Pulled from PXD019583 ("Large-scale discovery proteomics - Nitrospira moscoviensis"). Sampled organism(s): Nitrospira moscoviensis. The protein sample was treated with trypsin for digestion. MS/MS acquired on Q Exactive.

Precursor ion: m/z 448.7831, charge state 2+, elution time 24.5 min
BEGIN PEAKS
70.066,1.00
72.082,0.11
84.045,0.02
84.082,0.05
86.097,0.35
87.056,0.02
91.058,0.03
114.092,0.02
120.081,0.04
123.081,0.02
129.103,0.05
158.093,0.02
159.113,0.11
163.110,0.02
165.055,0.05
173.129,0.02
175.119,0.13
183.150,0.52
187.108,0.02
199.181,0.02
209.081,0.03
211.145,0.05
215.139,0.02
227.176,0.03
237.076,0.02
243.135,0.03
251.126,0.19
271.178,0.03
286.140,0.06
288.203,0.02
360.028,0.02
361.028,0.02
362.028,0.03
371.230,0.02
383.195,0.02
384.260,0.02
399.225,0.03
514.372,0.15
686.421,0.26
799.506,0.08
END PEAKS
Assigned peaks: 175.119 -> y1 +R; 288.203 -> y2 +I; 514.372 -> y4 +LL; 686.421 -> y6 +GD; 799.506 -> y7 +I; 211.145 -> b2 +PI; 383.195 -> b4 +GD; 158.093 -> y1-NH3; 271.178 -> y2-NH3; 384.260 -> y3-NH3; 183.150 -> a2; 199.181 -> internal LL-CO; 227.176 -> internal LL; 286.140 -> internal IGD; 399.225 -> internal IGDL; 70.066 -> Imm-P; 86.097 -> Imm-L/I
Possible identities:
#1 PIGDLLIR - 0.98
PTMs: none
Elemental formula: C41H73N11O11
Backbone bonds with an ion: 5 of 7
Protein: Small ribosomal subunit protein uS8 (rpsH, A0A0K2G9M0)
Residues whose order the peaks leave open: G3-D4